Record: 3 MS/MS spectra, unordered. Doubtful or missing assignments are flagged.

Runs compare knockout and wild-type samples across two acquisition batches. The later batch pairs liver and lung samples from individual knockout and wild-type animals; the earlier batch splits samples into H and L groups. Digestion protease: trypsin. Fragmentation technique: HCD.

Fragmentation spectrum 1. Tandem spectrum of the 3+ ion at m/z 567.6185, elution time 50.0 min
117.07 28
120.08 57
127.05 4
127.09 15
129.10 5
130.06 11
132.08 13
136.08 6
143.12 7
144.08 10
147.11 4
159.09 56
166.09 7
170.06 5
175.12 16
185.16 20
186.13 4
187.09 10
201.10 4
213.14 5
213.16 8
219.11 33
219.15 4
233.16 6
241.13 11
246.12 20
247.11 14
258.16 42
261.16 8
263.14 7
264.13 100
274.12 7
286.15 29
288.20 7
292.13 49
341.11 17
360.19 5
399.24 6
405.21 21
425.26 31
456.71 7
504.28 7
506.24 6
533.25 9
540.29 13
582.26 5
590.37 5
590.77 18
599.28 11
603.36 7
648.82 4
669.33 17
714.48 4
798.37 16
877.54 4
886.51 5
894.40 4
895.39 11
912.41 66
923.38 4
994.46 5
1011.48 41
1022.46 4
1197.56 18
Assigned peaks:
- 264.13: a2
- 912.41: y7
- 120.08: imm. F
- 159.09: imm. W
- 292.13: b2
- 258.16: internal VW-CO
- 1011.48: y8
- 425.26: y3
- 286.15: internal VW
- 117.07: a1
- 405.21: b3
- 185.16: internal LV-CO
- 590.77: y9-NH3²⁺
- 1197.56: y9
- 669.33: y5
- 798.37: y6
- 175.12: y1
- 540.29: y4
- 895.39: y7-NH3
- 599.28: y9²⁺
- 213.16: internal LV
- 261.16: internal FL
- 504.28: b4
- 456.71: y7²⁺
- 274.12: b2-H2O
- 288.20: y2
- 233.16: internal FL-CO
- 506.24: y8²⁺
- 399.24: internal LVW
- 994.46: y8-NH3
- 213.14: y3²⁺
- 648.82: y10²⁺
- 894.40: y7-H2O
Proposed peptide: [Carbamidomethyl]-SFLVWVNEEDHLR (moderate)

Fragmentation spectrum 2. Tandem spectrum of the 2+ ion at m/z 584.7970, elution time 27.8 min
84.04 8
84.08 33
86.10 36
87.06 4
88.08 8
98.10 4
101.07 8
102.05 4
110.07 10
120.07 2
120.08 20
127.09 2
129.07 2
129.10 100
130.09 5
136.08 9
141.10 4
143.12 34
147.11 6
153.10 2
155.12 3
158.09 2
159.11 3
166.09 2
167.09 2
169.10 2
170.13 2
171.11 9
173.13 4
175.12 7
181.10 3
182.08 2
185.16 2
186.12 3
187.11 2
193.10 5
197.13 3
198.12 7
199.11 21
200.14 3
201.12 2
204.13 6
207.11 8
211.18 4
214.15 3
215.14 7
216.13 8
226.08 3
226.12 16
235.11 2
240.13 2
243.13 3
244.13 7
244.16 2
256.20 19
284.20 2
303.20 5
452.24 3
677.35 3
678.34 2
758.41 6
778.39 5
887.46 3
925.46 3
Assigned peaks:
- 129.10: a1
- 84.08: imm. K-NH3
- 120.08: imm. F
- 226.12: b2-H2O
- 84.04: imm. E-H2O
- 216.13: a2
- 244.13: b2
- 204.13: y2
- 147.11: y1
- 130.09: y1-NH3
- 778.39: y8
- 303.20: y3
- 102.05: imm. E
- 677.35: y7
- 186.12: y2-H2O
- 925.46: y9
- 187.11: y2-NH3
Proposed peptide: [Carbamidomethyl]-VSFTGSTEVGK (moderate)

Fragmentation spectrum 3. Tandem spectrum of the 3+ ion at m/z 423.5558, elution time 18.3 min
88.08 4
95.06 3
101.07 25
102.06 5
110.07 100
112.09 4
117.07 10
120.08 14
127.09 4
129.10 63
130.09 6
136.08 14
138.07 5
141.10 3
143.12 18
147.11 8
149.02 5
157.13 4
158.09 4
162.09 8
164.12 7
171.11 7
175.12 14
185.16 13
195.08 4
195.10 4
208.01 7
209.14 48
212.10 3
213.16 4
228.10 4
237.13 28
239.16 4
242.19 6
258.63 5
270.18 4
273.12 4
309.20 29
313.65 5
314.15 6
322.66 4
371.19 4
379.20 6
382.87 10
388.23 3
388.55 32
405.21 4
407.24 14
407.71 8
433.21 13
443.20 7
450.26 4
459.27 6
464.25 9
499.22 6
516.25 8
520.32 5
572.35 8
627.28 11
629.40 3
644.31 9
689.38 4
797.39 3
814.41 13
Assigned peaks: no ion series assigned
Proposed peptide: none found